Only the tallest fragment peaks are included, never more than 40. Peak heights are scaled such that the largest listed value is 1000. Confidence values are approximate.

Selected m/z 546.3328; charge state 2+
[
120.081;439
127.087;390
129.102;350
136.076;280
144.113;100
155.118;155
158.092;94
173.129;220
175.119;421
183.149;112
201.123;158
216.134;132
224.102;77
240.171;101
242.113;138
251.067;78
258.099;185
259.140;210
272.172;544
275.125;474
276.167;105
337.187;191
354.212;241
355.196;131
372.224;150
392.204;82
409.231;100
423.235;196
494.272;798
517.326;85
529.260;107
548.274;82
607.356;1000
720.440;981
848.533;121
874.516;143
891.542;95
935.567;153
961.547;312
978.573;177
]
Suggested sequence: ISK(+43.01)LIAFTR (confidence 90%)
Modified residues: carbamylation on K3 | Chemical formula: C50H86N14O13 | Precursor mass error: +1.1 ppm | Cleavages seen: 8 of 8 | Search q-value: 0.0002 | Source protein: Uncharacterized protein (PTSG_12249, F2U9D6) | Species: Salpingoeca rosetta | Stretches of unproven order: none
Matched peaks: 120.081 [imm. F] | 158.092 [y1-NH3] | 173.129 [a2] | 175.119 [y1] | 201.123 [b2] | 259.140 [y2-NH3] | 276.167 [y2] | 354.212 [b3-H2O] | 355.196 [b3-NH3] | 372.224 [b3] | 423.235 [y3] | 494.272 [y4] | 607.356 [y5] | 720.440 [y6] | 874.516 [y7-NH3] | 891.542 [y7] | 961.547 [y8-NH3] | 978.573 [y8]

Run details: Enzymatic digestion was performed using trypsin.